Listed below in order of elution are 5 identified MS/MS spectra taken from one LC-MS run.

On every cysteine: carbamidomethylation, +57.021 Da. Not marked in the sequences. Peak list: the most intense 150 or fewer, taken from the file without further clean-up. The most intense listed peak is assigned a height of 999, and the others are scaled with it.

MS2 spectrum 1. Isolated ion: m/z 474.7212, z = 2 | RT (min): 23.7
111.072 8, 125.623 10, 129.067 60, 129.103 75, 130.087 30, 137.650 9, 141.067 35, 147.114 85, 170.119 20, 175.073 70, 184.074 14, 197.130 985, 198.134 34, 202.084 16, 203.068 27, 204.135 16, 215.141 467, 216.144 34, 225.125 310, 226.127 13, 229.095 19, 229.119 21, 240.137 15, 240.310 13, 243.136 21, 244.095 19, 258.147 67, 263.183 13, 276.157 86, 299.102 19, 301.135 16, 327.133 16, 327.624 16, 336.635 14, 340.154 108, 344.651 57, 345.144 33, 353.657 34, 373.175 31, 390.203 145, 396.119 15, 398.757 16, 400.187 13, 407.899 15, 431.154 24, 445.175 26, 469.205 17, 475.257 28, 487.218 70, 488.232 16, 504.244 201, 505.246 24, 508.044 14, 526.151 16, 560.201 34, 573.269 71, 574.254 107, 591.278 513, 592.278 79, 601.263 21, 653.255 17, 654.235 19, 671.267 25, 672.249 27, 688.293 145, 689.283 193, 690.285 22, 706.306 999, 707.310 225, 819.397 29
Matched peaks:
y1 +K 147.114
y2 +E 276.157
y3 +N 390.203
y4 +N 504.244
y5 +S 591.278
y6 +D 706.306
y6 2+ 353.657
y7 +L 819.397
b2 +EL 243.136
y1-H2O 129.103
y1-NH3 130.087
y2-H2O 258.147
y3-NH3 373.175
y4-NH3 487.218
y5-H2O 573.269
y5-NH3 574.254
y6-H2O 688.293
y6-NH3 689.283
y6-H2O 2+ 344.651
y6-NH3 2+ 345.144
b2-H2O 225.125
b3-H2O 340.154
a2 215.141
internal-DS-CO 175.073
internal-SN-H2O 184.074
internal-SN 202.084
internal-DS 203.068
internal-NN 229.095
internal-LD 229.119
internal-NE 244.095
internal-DSNN 431.154
internal-SNNE 445.175
a2 isotope 216.144
b2-H2O isotope 226.127
y4 isotope 505.246
y5 isotope 592.278
y6-NH3 isotope 690.285
y6 isotope 707.310
Best hit: ELDSNNEK
Match confidence: 99%
Other possibilities: none in contention

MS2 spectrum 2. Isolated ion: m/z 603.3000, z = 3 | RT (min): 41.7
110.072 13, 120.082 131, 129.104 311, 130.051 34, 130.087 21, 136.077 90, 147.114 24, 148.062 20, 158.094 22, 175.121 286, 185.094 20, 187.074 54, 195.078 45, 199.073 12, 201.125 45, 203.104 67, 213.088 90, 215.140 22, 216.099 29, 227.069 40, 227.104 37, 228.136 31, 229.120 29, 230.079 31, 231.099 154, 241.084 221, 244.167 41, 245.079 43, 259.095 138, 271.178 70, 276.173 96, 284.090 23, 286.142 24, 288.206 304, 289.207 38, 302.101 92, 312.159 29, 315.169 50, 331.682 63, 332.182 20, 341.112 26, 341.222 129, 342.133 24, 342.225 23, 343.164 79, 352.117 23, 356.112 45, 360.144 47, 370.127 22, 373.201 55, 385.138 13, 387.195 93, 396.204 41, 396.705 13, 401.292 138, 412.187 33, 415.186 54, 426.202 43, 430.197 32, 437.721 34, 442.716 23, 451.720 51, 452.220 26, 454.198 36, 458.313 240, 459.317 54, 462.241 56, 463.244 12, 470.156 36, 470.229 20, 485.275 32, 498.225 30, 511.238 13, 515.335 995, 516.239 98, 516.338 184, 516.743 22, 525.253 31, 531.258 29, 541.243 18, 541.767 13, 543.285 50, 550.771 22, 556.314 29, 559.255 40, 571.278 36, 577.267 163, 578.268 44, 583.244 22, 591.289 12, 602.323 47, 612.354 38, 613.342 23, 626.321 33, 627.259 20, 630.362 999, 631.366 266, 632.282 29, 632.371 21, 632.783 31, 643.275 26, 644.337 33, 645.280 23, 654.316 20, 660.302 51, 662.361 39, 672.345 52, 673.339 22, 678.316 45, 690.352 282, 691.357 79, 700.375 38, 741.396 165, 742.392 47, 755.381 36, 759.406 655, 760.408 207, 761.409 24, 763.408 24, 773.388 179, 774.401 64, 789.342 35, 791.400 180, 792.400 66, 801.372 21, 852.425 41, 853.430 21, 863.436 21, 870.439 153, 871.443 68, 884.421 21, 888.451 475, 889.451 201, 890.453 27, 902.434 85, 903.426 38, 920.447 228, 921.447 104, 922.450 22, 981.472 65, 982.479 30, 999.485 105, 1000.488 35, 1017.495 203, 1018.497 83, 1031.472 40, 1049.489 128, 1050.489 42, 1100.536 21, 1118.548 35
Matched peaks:
y1 +R 175.121
y2 +I 288.206
y3 +I 401.292
y4 +G 458.313
y5 +G 515.335
y6 +D 630.362
y7 +E 759.406
y8 +E 888.451
y9 +E 1017.495
y10 +T 1118.548
b2 +FK 276.173
b4 +GE 462.241
b5 +D 577.267
b6 +L 690.352
b7 +T 791.400
b7 2+ 396.204
b8 +E 920.447
b9 +E 1049.489
b9 2+ 525.253
y1-NH3 158.094
y2-NH3 271.178
y6-H2O 612.354
y6-NH3 613.342
y7-H2O 741.396
y8-H2O 870.439
y9-H2O 999.485
y10-H2O 1100.536
y10-H2O 2+ 550.771
b5-H2O 559.255
b6-H2O 672.345
b7-H2O 773.388
b7-H2O 2+ 387.195
b8-H2O 902.434
b8-NH3 903.426
b8-H2O 2+ 451.720
b9-H2O 1031.472
b9-H2O 2+ 516.239
a6 662.361
a7 763.408
internal-GE 187.074
internal-DL-CO 201.125
internal-TE-CO 203.104
internal-TE-H2O 213.088
internal-LT 215.140
internal-ED-H2O 227.069
internal-GGI 228.136
internal-DL 229.120
internal-DGG 230.079
internal-TE 231.099
internal-EE-H2O 241.084
internal-ED 245.079
internal-EE 259.095
internal-GED-H2O 284.090
internal-GED 302.101
internal-KGE 315.169
internal-GGII 341.222
internal-TEE-H2O 342.133
internal-DGGI 343.164
internal-TEE 360.144
internal-GEDL 415.186
internal-KGED 430.197
immonium F 120.082
y2 isotope 289.207
internal-GGII isotope 342.225
b7 2+ isotope 396.705
b8-H2O 2+ isotope 452.220
y4 isotope 459.317
b4 isotope 463.244
y5 isotope 516.338
b9-H2O 2+ isotope 516.743
b5 isotope 578.268
y6 isotope 631.366
y6 2nd isotope 632.371
b6 isotope 691.357
y7 isotope 760.408
y7 2nd isotope 761.409
b7 isotope 792.400
y8-H2O isotope 871.443
y8 isotope 889.451
y8 2nd isotope 890.453
b8 isotope 921.447
b8 2nd isotope 922.450
y9-H2O isotope 1000.488
y9 isotope 1018.497
b9 isotope 1050.489
Best hit: FKGEDLTEEEDGGIIR
Match confidence: 98%
Other possibilities: none in contention

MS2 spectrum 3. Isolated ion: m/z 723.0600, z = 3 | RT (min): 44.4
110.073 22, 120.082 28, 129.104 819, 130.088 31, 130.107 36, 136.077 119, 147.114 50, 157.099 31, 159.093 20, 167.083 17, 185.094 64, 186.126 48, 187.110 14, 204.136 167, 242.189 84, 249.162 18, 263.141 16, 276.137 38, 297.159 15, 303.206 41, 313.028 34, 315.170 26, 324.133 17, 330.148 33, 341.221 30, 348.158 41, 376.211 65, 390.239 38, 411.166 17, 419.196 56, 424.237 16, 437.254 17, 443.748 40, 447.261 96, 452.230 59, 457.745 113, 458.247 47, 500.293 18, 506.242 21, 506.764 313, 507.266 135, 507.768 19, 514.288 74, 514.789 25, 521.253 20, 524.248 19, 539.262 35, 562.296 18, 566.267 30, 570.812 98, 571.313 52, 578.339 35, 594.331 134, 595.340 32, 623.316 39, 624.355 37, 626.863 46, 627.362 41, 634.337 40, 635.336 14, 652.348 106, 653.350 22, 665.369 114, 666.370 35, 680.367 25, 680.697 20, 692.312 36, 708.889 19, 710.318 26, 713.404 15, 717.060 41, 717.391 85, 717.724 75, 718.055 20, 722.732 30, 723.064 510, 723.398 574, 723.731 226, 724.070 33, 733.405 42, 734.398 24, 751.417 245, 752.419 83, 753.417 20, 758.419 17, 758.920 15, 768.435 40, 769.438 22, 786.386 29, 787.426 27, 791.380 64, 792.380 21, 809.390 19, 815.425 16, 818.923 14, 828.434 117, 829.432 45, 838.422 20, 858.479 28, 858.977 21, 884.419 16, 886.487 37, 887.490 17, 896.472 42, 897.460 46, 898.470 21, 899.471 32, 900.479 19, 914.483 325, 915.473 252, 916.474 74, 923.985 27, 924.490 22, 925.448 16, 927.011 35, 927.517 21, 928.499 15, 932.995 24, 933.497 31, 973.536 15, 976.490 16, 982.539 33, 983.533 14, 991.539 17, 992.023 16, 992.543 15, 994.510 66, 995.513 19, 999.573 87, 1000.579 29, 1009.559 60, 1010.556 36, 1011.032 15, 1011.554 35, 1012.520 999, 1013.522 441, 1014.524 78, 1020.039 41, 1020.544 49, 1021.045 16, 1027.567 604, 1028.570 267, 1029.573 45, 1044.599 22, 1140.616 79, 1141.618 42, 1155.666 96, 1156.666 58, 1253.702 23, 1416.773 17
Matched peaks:
y1 +K 147.114
y2 +G 204.136
y3 +V 303.206
y4 +S 390.239
y5 +G 447.261
y6 +F 594.331
y7 +A 665.369
y8 +Y 828.434
y9 +S 915.473
y10 +P 1012.520
y10 2+ 506.764
y11 +K 1140.616
y11 2+ 570.812
y12 +L 1253.702
y13 +Y 1416.773
y13 2+ 708.889
y14 2+ +V 758.419
y16 2+ +SI 858.479
y17 2+ +H 927.011
y18 2+ +E 991.539
y19 2+ +G 1020.039
y19 3+ 680.367
b2 +KG 186.126
b3 +E 315.170
b4 +H 452.230
b5 +S 539.262
b6 +I 652.348
b7 +V 751.417
b7 2+ 376.211
b8 +Y 914.483
b8 2+ 457.745
b9 +L 1027.567
b9 2+ 514.288
b10 +K 1155.666
b10 2+ 578.339
b11 2+ +P 626.863
b14 2+ +SYA 787.426
b17 2+ +FGS 932.995
b19 2+ +VG 1011.032
y1-H2O 129.104
y1-NH3 130.088
y2-NH3 187.110
y10-H2O 994.510
y11-NH3 2+ 562.296
b3-H2O 297.159
b5-H2O 521.253
b6-H2O 634.337
b7-H2O 733.405
b8-H2O 896.472
b8-NH3 897.460
b9-H2O 1009.559
b17-H2O 2+ 923.985
a4 424.237
a6 624.355
a8 886.487
a9 999.573
p-H2O 3+ 717.060
p-NH3 3+ 717.391
p 3+ 723.064
internal-VG 157.099
internal-PS-H2O 167.083
internal-PS 185.094
internal-LK 242.189
internal-VY 263.141
internal-AFG 276.137
internal-GEH 324.133
internal-PSY-H2O 330.148
internal-PSY 348.158
internal-GEHS 411.166
internal-PSYA 419.196
internal-HSIV 437.254
internal-PSYAF 566.267
immonium H 110.073
immonium F 120.082
immonium Y 136.077
y1-H2O isotope 130.107
b8 2+ isotope 458.247
y10 2+ isotope 507.266
y10 2+ 2nd isotope 507.768
b9 2+ isotope 514.789
y11 2+ isotope 571.313
b11 2+ isotope 627.362
b6-H2O isotope 635.336
b6 isotope 653.350
y7 isotope 666.370
y19 3+ isotope 680.697
p-NH3 3+ isotope 717.724
p-NH3 3+ 2nd isotope 718.055
p 3+ isotope 723.398
p 3+ 2nd isotope 723.731
p 3+ 3rd isotope 724.070
b7 isotope 752.419
b7 2nd isotope 753.417
y14 2+ isotope 758.920
y8 isotope 829.432
y16 2+ isotope 858.977
a8 isotope 887.490
b8-NH3 isotope 898.470
y9 isotope 916.474
b17-H2O 2+ isotope 924.490
y17 2+ isotope 927.517
b17 2+ isotope 933.497
y10-H2O isotope 995.513
a9 isotope 1000.579
b9-H2O isotope 1010.556
b9-H2O 2nd isotope 1011.554
y10 isotope 1013.522
y10 2nd isotope 1014.524
y19 2+ isotope 1020.544
y19 2+ 2nd isotope 1021.045
b9 isotope 1028.570
b9 2nd isotope 1029.573
y11 isotope 1141.618
b10 isotope 1156.666
Best hit: KGEHSIVYLKPSYAFGSVGK
Match confidence: 99%
Other possibilities: none in contention

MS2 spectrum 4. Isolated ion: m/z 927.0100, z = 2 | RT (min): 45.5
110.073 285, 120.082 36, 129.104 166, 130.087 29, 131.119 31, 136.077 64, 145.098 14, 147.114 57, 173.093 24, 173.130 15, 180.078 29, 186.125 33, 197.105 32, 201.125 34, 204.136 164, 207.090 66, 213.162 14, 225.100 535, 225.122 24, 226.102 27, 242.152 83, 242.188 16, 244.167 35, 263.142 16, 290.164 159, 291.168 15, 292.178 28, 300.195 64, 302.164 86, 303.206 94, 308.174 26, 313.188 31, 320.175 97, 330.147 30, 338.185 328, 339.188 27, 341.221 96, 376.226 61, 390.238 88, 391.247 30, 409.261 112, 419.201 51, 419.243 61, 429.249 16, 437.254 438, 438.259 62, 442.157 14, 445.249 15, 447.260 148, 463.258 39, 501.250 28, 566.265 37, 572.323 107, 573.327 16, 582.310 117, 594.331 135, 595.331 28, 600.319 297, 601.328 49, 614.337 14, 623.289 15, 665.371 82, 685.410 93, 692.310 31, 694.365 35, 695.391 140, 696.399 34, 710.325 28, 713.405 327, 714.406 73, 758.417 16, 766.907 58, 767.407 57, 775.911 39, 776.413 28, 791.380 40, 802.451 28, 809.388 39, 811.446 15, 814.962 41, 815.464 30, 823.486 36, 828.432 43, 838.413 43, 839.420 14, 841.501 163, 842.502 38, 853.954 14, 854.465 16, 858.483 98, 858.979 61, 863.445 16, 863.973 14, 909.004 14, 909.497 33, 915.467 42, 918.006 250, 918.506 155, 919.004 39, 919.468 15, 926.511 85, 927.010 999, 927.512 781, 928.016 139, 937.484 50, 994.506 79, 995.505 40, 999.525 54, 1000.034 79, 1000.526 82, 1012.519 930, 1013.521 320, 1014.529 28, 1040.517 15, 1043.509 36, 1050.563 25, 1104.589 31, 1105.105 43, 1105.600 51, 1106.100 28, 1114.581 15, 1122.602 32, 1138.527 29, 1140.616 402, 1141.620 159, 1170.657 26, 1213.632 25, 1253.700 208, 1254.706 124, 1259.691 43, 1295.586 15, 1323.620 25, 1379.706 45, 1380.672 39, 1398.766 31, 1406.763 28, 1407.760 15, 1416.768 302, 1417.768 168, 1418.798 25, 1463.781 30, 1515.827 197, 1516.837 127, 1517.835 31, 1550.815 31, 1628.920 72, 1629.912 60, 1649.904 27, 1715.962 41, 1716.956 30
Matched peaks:
y1 +K 147.114
y2 +G 204.136
y3 +V 303.206
y4 +S 390.238
y5 +G 447.260
y6 +F 594.331
y7 +A 665.371
y8 +Y 828.432
y9 +S 915.467
y10 +P 1012.519
y11 +K 1140.616
y12 +L 1253.700
y13 +Y 1416.768
y14 +V 1515.827
y14 2+ 758.417
y15 +I 1628.920
y15 2+ 814.962
y16 +S 1715.962
y16 2+ 858.483
b2 +HS 225.100
b3 +I 338.185
b4 +V 437.254
b5 +Y 600.319
b6 +L 713.405
b7 +K 841.501
b11 1259.691
b12 +F 1406.763
b13 +G 1463.781
b14 +S 1550.815
b14 2+ 775.911
b16 2+ +VG 853.954
y1-H2O 129.104
y1-NH3 130.087
y2-H2O 186.125
y5-H2O 429.249
y10-H2O 994.506
y11-H2O 1122.602
y13-H2O 1398.766
b2-H2O 207.090
b3-H2O 320.175
b4-H2O 419.243
b5-H2O 582.310
b6-H2O 695.391
b7-H2O 823.486
b14-H2O 2+ 766.907
a2 197.105
a4 409.261
a5 572.323
a6 685.410
p-H2O 2+ 918.006
p 2+ 927.010
internal-SI-CO 173.130
internal-SI 201.125
internal-IV 213.162
internal-LK 242.188
internal-VY 263.142
internal-SIV 300.195
internal-KPS 313.188
internal-IVY 376.226
internal-SIVY 463.258
internal-PSYAF 566.265
internal-PSYAFG 623.289
immonium H 110.073
immonium F 120.082
immonium Y 136.077
b2 isotope 226.102
b3 isotope 339.188
b4 isotope 438.259
a5 isotope 573.327
y6 isotope 595.331
b5 isotope 601.328
b6-H2O isotope 696.399
b6 isotope 714.406
b14-H2O 2+ isotope 767.407
b14 2+ isotope 776.413
y15 2+ isotope 815.464
b7 isotope 842.502
y16 2+ isotope 858.979
p-H2O 2+ isotope 918.506
p-H2O 2+ 2nd isotope 919.004
p 2+ isotope 927.512
p 2+ 2nd isotope 928.016
y10-H2O isotope 995.505
y10 isotope 1013.521
y10 2nd isotope 1014.529
y11 isotope 1141.620
y12 isotope 1254.706
b12 isotope 1407.760
y13 isotope 1417.768
y14 isotope 1516.837
y14 2nd isotope 1517.835
y15 isotope 1629.912
y16 isotope 1716.956
Best hit: HSIVYLKPSYAFGSVGK
Match confidence: 99%
Other possibilities: none in contention

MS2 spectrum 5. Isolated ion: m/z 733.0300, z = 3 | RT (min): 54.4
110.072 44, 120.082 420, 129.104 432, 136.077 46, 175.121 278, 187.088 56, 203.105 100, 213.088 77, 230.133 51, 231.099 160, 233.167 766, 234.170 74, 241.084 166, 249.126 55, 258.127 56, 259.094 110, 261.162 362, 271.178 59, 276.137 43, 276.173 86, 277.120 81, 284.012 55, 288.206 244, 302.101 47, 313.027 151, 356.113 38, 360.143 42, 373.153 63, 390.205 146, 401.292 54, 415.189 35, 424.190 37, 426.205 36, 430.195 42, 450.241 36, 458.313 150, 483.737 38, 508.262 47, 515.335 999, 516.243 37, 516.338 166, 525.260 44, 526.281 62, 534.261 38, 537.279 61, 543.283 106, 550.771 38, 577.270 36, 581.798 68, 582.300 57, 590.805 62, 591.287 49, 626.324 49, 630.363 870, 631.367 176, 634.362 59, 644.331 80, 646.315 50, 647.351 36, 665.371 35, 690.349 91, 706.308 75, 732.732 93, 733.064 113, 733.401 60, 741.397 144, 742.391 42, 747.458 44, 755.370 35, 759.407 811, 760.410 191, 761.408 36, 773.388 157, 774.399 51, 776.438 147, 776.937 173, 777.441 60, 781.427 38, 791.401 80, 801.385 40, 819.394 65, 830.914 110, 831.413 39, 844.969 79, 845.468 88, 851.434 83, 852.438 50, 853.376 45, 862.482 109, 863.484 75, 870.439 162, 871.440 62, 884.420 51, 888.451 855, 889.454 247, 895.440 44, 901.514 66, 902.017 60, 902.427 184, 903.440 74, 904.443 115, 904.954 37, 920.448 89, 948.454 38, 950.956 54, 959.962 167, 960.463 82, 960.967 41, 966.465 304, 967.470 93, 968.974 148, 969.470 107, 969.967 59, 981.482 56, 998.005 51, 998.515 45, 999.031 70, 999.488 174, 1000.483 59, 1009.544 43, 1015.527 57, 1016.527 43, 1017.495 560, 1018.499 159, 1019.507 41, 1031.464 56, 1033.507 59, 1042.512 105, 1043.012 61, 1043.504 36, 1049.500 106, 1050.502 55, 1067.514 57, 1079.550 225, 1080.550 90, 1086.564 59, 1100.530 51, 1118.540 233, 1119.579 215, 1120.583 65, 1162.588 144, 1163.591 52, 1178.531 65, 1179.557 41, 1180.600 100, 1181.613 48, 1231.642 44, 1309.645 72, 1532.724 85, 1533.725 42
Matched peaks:
y1 +R 175.121
y2 +I 288.206
y3 +I 401.292
y4 +G 458.313
y5 +G 515.335
y6 +D 630.363
y7 +E 759.407
y8 +E 888.451
y9 +E 1017.495
y10 +T 1118.540
y14 1532.724
y15 2+ +K 830.914
y16 2+ +F 904.443
y17 2+ +E 968.974
y18 2+ +F 1042.512
b2 +LF 261.162
b3 +E 390.205
b4 +F 537.279
b5 +K 665.371
b7 +GE 851.434
b8 +D 966.465
b8 2+ 483.737
b9 +L 1079.550
b10 +T 1180.600
b10 2+ 590.805
b11 +E 1309.645
y2-NH3 271.178
y7-H2O 741.397
y8-H2O 870.439
y9-H2O 999.488
y10-H2O 1100.530
y10-H2O 2+ 550.771
y16-H2O 2+ 895.440
y17-H2O 2+ 959.962
y18-H2O 2+ 1033.507
b8-H2O 948.454
b10-H2O 1162.588
b10-H2O 2+ 581.798
b11-H2O 2+ 646.315
a2 233.167
internal-TE-CO 203.105
internal-TE-H2O 213.088
internal-TE 231.099
internal-EE-H2O 241.084
internal-FE-CO 249.126
internal-EE 259.094
internal-FK 276.173
internal-FE 277.120
internal-GED 302.101
internal-TEE 360.143
internal-GEDL 415.189
internal-FEF 424.190
internal-KGED 430.195
immonium F 120.082
a2 isotope 234.170
y5 isotope 516.338
b10-H2O 2+ isotope 582.300
y6 isotope 631.367
y7 isotope 760.410
y7 2nd isotope 761.408
y15 2+ isotope 831.413
b7 isotope 852.438
y8-H2O isotope 871.440
y8 isotope 889.454
y17-H2O 2+ isotope 960.463
y17-H2O 2+ 2nd isotope 960.967
b8 isotope 967.470
y17 2+ isotope 969.470
y17 2+ 2nd isotope 969.967
y9-H2O isotope 1000.483
y9 isotope 1018.499
y9 2nd isotope 1019.507
y18 2+ isotope 1043.012
b9 isotope 1080.550
b10-H2O isotope 1163.591
b10 isotope 1181.613
y14 isotope 1533.725
Best hit: LFEFKGEDLTEEEDGGIIR
Match confidence: 99%
Other possibilities: none in contention

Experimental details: Sample from Homo sapiens. Fragmented by HCD.